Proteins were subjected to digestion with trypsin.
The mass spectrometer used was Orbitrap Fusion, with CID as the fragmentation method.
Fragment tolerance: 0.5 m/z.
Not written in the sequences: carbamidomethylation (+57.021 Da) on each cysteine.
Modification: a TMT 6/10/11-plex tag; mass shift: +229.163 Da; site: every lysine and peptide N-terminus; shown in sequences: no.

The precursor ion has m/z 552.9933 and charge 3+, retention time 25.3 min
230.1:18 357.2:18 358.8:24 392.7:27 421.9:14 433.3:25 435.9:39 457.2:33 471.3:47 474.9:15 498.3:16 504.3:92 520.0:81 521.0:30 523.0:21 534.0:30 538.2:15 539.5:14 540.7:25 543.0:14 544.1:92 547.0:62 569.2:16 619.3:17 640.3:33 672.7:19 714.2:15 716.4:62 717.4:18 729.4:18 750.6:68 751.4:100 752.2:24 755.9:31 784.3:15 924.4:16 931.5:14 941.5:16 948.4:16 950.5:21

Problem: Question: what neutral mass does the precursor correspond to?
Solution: The m/z less the proton mass (1.00728), all multiplied by 3, is 1655.958 Da.

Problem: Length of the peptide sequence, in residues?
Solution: It has 11 residues.

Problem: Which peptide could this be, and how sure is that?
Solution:
1. MRPQQAPVSGK | 99%

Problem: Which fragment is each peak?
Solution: b7++ or y3+ at 520.0 | precursor-H2O+++ at 547.0 | y5+ at 716.4 | b6++ at 471.3 | b5++ at 435.9 | y2+ at 433.3 | y5++ at 358.8 | y5+ isotope at 717.4 | y4+ at 619.3 | b8++ at 569.2 | b6+ at 941.5

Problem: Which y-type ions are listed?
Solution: y2, y4 and y5.